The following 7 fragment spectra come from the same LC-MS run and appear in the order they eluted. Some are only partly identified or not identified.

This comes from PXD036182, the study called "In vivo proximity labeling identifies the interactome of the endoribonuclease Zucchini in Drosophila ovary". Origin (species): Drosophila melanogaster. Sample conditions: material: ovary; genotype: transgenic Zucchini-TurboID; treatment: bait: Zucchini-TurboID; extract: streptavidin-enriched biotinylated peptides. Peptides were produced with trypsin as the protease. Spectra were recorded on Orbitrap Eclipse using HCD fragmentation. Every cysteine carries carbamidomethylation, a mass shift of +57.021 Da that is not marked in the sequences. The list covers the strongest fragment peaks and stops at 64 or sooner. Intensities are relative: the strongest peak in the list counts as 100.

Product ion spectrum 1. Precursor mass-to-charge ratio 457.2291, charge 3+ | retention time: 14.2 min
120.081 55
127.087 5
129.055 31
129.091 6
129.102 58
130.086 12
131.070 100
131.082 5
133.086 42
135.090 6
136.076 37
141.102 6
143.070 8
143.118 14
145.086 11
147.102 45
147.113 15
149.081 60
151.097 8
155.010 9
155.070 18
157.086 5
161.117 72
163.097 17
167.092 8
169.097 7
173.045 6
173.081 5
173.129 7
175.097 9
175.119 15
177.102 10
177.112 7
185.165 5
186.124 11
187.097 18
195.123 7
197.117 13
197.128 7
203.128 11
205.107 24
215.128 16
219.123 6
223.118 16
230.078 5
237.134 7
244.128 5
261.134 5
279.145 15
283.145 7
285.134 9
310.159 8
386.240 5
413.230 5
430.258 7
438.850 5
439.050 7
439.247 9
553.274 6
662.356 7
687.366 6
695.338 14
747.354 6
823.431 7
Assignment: VADNFKFGETNK
Estimated confidence: highly likely
Bond coverage: 4 of 11
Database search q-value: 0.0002
Taxon: Drosophila melanogaster
Stretches of unproven order: V1-F5, F7-T10
What each peak is: 120.081 [F immonium], 129.102 [y1-18], 130.086 [y1-17], 131.082 [y2(2+)], 143.118 [a2], 147.113 [y1], 244.128 [y2-17], 695.338 [y6], 823.431 [y7]

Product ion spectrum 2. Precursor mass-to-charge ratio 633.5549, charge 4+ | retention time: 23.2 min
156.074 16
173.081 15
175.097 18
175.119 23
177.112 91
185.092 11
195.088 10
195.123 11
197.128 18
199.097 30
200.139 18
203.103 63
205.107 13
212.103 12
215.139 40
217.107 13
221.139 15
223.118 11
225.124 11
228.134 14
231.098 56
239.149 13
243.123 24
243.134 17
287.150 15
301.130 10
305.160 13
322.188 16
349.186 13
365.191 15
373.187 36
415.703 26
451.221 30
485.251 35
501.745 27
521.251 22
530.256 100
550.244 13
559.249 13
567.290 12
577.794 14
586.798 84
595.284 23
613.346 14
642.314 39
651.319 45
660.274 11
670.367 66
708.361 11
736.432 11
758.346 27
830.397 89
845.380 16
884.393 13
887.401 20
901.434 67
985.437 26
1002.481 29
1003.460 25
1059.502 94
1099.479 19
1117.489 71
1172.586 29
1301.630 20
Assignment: TEVQHYSGTNIELGTACGKYFR
Estimated confidence: almost certain
Bond coverage: 16 of 21
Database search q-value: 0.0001
Stretches of unproven order: T1-E2, V3-H5, G8-N10
What each peak is: 175.119 [y1], 200.139 [VQ-28 internal], 203.103 [a2], 215.139 [IE-28 internal], 225.124 [IE-18 internal], 228.134 [VQ internal], 231.098 [b2], 243.134 [IE internal], 301.130 [HY internal], 305.160 [y2-17], 322.188 [y2], 349.186 [GKY internal], 365.191 [VQH internal], 415.703 [y6(2+)], 451.221 [y7(2+)], 485.251 [y3], 501.745 [y8(2+)], 521.251 [y9-18(2+)], 530.256 [y9(2+)], 550.244 [b10-18(2+)], 559.249 [b10(2+)], 567.290 [a5], 577.794 [y10-18(2+)], 586.798 [y10(2+)], 595.284 [b5], 613.346 [y4], 642.314 [y11-18(2+)], 651.319 [y11(2+)], 670.367 [y5], 758.346 [b6], 830.397 [y6], 845.380 [b7], 884.393 [b8-18], 901.434 [y7], 985.437 [b9-18], 1002.481 [y8], 1059.502 [y9], 1099.479 [b10-18], 1117.489 [b10], 1172.586 [y10], 1301.630 [y11]

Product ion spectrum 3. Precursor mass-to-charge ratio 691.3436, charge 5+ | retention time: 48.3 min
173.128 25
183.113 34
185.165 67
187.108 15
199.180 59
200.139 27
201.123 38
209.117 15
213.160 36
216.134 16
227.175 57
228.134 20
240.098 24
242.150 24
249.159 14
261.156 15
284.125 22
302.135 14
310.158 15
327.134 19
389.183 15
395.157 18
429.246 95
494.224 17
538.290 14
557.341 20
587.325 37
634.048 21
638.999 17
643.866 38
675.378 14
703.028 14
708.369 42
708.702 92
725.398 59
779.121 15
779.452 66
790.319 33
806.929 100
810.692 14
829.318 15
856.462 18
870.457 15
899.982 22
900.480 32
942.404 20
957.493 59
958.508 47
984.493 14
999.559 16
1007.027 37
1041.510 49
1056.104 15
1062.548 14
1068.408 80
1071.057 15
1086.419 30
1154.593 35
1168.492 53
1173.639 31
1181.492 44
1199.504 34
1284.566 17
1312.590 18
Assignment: EQCDKFYDLIQVDSVYYISKCQLKPANK
Estimated confidence: almost certain
Bond coverage: 15 of 27
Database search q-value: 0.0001
Taxon: Drosophila melanogaster
Stretches of unproven order: E1-D8, S19-K20, C21-L23, P25-A26, N27-K28
What each peak is: 173.128 [IS-28 internal], 183.113 [IS-18 internal], 187.108 [SV internal], 199.180 [LI-28 internal], 200.139 [QV-28 internal], 201.123 [IS internal], 216.134 [SK internal], 227.175 [LI internal], 228.134 [QV internal], 240.098 [b2-18], 242.150 [IQ internal], 261.156 [y2], 284.125 [VDS-18 internal], 302.135 [VDS internal], 327.134 [YY internal], 429.246 [y4], 538.290 [y13(3+)], 557.341 [y5], 587.325 [y10(2+)], 643.866 [y11(2+)], 725.398 [y12(2+)], 790.319 [b6-18], 806.929 [y13(2+)], 856.462 [y14(2+)], 899.982 [y15(2+)], 900.480 [y15(2+) M+1], 957.493 [y16(2+)], 958.508 [y8], 1007.027 [y17(2+)], 1062.548 [y18-17(2+)], 1068.408 [b8-18], 1071.057 [y18(2+)], 1086.419 [b8], 1173.639 [y10], 1181.492 [b9-18], 1199.504 [b9], 1312.590 [b10]

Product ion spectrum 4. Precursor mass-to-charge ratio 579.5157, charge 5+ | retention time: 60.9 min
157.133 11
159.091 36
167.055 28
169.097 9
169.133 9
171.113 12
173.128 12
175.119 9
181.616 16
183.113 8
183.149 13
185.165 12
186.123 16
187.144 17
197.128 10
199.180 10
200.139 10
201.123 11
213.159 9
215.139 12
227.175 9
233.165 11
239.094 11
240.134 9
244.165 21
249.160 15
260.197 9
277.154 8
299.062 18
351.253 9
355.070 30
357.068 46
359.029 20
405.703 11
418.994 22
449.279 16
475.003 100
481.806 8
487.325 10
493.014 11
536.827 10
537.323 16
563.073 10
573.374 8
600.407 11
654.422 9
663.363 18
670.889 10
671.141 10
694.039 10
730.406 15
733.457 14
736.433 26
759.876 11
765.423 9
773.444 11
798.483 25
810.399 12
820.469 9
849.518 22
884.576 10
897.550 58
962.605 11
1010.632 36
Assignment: VDNVKEYQKVVDAEWQILYNKLAK
Estimated confidence: about even
What each peak is: 159.091 [W immonium], 200.139 [y2-18], 201.123 [y2-17], 481.806 [y8(2+)], 537.323 [y9-17(2+)], 573.374 [y5], 730.406 [y12-17(2+)], 736.433 [y6], 849.518 [y7], 962.605 [y8]

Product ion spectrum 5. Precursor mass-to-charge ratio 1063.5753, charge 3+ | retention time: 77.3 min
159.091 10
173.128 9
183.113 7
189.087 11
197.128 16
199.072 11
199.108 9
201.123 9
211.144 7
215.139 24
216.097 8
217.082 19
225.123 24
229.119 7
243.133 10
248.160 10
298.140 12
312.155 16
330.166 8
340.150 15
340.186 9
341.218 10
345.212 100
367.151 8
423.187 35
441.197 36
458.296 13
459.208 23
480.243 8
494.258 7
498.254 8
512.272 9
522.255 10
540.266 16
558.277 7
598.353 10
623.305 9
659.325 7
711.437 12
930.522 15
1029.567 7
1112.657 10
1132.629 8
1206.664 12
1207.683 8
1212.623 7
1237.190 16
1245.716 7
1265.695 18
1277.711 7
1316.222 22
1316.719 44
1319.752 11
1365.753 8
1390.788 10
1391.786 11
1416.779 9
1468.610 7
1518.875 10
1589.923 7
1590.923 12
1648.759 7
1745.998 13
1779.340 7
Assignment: ELDTVTGPLETTWGVAKALYLGNSTLIPTK
Estimated confidence: almost certain
Bond coverage: 15 of 29
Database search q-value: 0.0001
Taxon: Drosophila melanogaster
Stretches of unproven order: E1-L2, D3-T4, P8-W13, G14-V15, Y20-L21, G22-L26, T29-K30
What each peak is: 159.091 [W immonium], 173.128 [TV-28 internal], 183.113 [TV-18 internal], 189.087 [ST internal], 199.072 [DT-18 internal], 199.108 [PT internal], 201.123 [TV internal], 211.144 [PL internal], 215.139 [a2], 217.082 [DT internal], 225.123 [b2-18], 229.119 [LD internal], 243.133 [b2], 248.160 [y2], 330.166 [a3], 340.150 [b3-18], 340.186 [PLE internal], 345.212 [y3], 441.197 [b4-18], 458.296 [y4], 459.208 [b4], 540.266 [b5-18], 558.277 [b5], 659.325 [b6], 930.522 [y9], 1206.664 [y11], 1237.190 [y23(2+)], 1265.695 [y24(2+)], 1316.222 [y25(2+)], 1316.719 [y25(2+) M+1], 1319.752 [y12], 1365.753 [y26(2+)], 1390.788 [y13], 1391.786 [y13 M+1], 1518.875 [y14], 1589.923 [y15], 1590.923 [y15 M+1], 1745.998 [y17]

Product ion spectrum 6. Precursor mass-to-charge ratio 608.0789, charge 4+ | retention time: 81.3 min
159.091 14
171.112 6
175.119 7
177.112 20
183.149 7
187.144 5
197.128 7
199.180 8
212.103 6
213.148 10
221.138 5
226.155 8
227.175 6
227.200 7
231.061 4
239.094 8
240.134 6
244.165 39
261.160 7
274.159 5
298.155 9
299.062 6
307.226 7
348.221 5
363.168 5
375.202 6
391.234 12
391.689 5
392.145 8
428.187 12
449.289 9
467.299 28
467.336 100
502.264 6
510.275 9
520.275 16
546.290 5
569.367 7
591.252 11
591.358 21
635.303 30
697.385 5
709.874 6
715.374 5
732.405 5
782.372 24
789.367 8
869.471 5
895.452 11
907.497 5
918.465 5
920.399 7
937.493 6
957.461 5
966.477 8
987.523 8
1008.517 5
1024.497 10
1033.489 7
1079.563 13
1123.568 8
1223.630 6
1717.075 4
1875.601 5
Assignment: AAWKAQYFIKVVELFDEFPK
Estimated confidence: almost certain
Bond coverage: 10 of 19
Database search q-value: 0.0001
Taxon: Drosophila melanogaster
Stretches of unproven order: A1-F8, K10-V11, P19-K20
What each peak is: 159.091 [W immonium], 226.155 [y2-18], 244.165 [y2], 363.168 [AQY internal], 391.234 [y3], 391.689 [y6(2+)], 392.145 [FDE internal], 502.264 [y4-18], 510.275 [b5-18], 520.275 [y4], 635.303 [y5], 732.405 [y12(2+)], 782.372 [y6], 895.452 [y7], 966.477 [b8], 1024.497 [y8], 1079.563 [b9], 1123.568 [y9]

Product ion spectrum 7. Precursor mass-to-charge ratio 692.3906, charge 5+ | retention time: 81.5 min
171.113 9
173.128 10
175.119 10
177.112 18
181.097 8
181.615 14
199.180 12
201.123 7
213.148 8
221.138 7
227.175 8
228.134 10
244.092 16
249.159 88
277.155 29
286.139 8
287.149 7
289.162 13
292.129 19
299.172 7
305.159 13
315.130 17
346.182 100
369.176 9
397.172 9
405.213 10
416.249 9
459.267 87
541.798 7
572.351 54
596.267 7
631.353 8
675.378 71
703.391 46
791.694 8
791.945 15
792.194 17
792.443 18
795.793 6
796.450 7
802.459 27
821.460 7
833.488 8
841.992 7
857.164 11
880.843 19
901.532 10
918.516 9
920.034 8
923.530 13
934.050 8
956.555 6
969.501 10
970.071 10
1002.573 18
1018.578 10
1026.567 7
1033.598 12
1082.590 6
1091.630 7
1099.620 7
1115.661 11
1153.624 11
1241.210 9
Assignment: LYQDAVQAALLDRVSAAEAKTKLTVVMLLGGGR
Estimated confidence: almost certain
Bond coverage: 18 of 32
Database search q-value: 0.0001
Stretches of unproven order: L1-Y2, D4-A5, L11-K22
What each peak is: 171.113 [AV internal], 173.128 [TV-28 internal], 175.119 [y1], 199.180 [LL-28 internal], 201.123 [TV internal], 227.175 [LL internal], 228.134 [VQ internal], 244.092 [QD internal], 249.159 [a2], 277.155 [b2], 286.139 [DAV internal], 289.162 [y3], 292.129 [YQ internal], 299.172 [AVQ internal], 315.130 [QDA internal], 346.182 [y4], 405.213 [b3], 459.267 [y5], 572.351 [y6], 703.391 [y7], 795.793 [y23(3+)], 802.459 [y8], 833.488 [y24(3+)], 857.164 [y25(3+)], 880.843 [y26(3+)], 901.532 [y9], 923.530 [y27(3+)], 956.555 [y28(3+)], 1002.573 [y10], 1018.578 [y30(3+)], 1115.661 [y11], 1241.210 [y24-17(2+)]